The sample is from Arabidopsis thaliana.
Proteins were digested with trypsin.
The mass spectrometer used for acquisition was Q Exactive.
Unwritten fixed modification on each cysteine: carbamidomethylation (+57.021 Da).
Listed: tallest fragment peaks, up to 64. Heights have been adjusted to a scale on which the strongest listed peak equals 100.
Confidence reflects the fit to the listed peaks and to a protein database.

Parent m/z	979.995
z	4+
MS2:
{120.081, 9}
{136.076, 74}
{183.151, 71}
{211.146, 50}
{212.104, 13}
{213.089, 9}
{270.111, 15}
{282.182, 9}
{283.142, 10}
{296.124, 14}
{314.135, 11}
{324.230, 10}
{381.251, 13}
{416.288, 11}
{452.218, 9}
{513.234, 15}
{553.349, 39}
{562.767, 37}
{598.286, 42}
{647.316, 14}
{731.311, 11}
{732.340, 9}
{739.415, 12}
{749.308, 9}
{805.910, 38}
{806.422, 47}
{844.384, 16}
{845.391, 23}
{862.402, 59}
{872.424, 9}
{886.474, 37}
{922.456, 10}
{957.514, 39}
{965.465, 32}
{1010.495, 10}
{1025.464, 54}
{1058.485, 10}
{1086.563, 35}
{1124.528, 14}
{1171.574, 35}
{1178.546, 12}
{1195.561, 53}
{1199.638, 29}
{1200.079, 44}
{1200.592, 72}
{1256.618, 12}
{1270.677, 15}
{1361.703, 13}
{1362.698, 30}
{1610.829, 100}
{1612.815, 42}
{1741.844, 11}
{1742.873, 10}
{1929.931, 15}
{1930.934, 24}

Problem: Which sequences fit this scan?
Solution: NPAYSDTLYVAPLIGPDTVSTMPDQALEAFADHGIVK
How sure: 0.98

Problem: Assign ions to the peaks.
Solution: 120.081: imm F; 136.076: imm Y; 183.151: int(PL-CO); 211.146: int(PL); 212.104: b2; 213.089: int(PD); 270.111: int(GPD); 282.182: int(APL); 283.142: b3; 296.124: int(PDT-H2O); 314.135: int(PDT); 324.230: int(PLI); 381.251: int(VAPL); 416.288: y4; 553.349: y5; 731.311: b7-H2O; 739.415: y7; 749.308: b7; 805.910: y15 2+; 844.384: b8-H2O; 862.402: b8; 886.474: y8; 957.514: y9; 965.465: y18 2+; 1025.464: b9; 1086.563: y10; 1124.528: b10; 1171.574: y22 2+; 1178.546: b11-NH3; 1195.561: b11; 1199.638: y11; 1200.079: y23 2+; 1256.618: y24 2+; 1270.677: y12; 1361.703: y26 2+; 1610.829: y15; 1741.844: y16; 1929.931: y18; 1930.934: y18 M+1

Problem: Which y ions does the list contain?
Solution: y4, y5, y7, y8, y9, y10, y11, y12, y15, y16, y18, y22, y23, y24 and y26.

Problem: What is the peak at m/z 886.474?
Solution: That peak, m/z 886.474, is y8: the last 8 residues (FADHGIVK), charge 1+.

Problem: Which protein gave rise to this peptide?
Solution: Transaldolase (AN1_LOCUS22108, A0A654G0W2), residues 340 to 376 (not unique: other genes encoding it, 1).

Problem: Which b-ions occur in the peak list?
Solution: b2, b3, b7, b8, b9, b10 and b11.